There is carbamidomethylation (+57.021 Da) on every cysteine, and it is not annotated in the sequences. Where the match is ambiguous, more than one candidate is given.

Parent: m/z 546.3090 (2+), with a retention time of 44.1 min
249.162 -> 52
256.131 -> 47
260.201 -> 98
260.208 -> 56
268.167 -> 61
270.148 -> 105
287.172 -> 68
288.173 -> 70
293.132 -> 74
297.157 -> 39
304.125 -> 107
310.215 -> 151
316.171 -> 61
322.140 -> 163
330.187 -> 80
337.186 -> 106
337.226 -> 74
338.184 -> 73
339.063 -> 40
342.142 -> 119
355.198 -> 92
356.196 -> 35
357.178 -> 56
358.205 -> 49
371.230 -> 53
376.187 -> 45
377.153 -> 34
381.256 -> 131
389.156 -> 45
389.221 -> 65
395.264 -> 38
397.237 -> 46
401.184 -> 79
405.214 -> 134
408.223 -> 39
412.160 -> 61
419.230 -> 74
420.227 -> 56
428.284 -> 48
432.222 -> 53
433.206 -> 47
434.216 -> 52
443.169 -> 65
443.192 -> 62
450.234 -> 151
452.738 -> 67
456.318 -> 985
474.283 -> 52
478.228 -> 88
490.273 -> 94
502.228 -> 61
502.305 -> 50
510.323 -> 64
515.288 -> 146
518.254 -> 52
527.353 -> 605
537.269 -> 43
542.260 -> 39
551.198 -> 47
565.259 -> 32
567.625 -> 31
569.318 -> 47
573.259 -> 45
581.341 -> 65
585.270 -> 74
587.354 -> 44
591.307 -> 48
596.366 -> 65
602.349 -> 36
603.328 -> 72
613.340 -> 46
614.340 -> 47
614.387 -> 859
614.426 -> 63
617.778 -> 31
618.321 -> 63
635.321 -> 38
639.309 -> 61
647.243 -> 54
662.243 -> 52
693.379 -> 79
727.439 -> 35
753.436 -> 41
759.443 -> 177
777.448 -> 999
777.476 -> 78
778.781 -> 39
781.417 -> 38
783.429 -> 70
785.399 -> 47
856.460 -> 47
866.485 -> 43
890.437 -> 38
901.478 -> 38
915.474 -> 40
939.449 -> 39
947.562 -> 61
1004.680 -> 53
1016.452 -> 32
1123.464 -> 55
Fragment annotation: y2 +LK = 260.20, y4 +PV = 456.32, y5 +A = 527.35, y6 +S = 614.39, y7 +Y = 777.45, y7²⁺ = 389.22, y9 +GL = 947.56, y9²⁺ = 474.28, b5 = 478.23, b6 +S = 565.26, y5-NH3 = 510.32, y6-H2O = 596.37, y7-H2O = 759.44, b4-H2O = 297.16, a5 = 450.23, a6 = 537.27, int(SAP) = 256.13, int(APV) = 268.17, int(YSA) = 322.14, int(SAPV) = 355.20
Interpretation: SGGLYSAPVLK
Conf.: 99%
PTMs: none | Precursor mass error: +1.1 ppm | Matched intensity: 50% | Cleavages seen: 6 of 10 | Protein match: Thyroxine-binding globulin (LOC116057271, A0A8D0AQL3)

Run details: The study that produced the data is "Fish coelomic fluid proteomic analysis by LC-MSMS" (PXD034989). enzyme=trypsin. Mass spectrometer used: timsTOF Pro.